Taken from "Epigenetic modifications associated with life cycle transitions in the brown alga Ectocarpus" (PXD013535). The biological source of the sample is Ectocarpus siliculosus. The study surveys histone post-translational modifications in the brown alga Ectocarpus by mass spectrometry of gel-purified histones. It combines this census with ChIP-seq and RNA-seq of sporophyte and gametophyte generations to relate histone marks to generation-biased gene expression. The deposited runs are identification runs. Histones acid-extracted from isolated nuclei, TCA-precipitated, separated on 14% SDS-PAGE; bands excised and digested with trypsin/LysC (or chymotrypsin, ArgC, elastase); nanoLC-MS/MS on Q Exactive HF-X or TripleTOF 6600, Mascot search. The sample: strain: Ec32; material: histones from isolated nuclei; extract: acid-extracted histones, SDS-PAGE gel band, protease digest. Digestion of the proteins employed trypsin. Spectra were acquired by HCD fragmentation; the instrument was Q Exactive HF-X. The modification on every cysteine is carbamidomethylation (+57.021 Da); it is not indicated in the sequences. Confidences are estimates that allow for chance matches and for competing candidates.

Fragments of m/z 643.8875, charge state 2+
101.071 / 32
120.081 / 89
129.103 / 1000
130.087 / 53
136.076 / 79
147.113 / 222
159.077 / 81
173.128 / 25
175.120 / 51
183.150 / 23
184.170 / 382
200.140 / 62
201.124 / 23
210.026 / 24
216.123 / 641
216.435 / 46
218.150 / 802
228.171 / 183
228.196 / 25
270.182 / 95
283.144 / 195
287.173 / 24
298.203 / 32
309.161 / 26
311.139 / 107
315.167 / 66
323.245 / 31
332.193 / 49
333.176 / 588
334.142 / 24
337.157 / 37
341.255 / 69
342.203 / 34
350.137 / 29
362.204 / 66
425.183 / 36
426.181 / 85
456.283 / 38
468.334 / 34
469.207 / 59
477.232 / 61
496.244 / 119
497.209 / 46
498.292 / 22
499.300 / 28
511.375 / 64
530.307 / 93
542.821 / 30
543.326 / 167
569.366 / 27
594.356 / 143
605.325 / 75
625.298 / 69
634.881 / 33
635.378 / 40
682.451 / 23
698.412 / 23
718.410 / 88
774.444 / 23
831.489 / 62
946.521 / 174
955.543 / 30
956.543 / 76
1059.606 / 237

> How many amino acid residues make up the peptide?
11 amino acid residues.

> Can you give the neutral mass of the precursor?
Mass (neutral) 1285.760 Da, computed as (m/z − 1.00728) × 2.

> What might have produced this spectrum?
VKIDILKDSQK
Posterior probability: 99%

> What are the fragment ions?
{"y1-H2O": 129.103, "y9": 1059.606, "y1": 147.113, "b2": 228.171, "y8": 946.521, "y10++": 594.356, "y9++": 530.307, "y6": 718.410, "y5": 605.325, "b3": 341.255, "y3": 362.204, "y7": 831.489, "y4": 477.232, "y1-NH3": 130.087, "parent-NH3++": 635.378, "b4": 456.283, "internal IDI": 342.203, "parent-H2O++": 634.881, "imm. Q": 101.071, "b3-H2O": 323.245, "b5": 569.366, "b6": 682.451, "b9-NH3++": 498.292}

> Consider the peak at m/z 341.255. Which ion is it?
m/z 341.255 is labelled b3, which refers to the first 3 residues (VKI), charge 1+.

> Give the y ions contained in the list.
y1, y3, y4, y5, y6, y7, y8, y9 and y10.

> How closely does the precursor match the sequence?
Compared with the calculated m/z (643.8876), the error amounts to -0.1 ppm.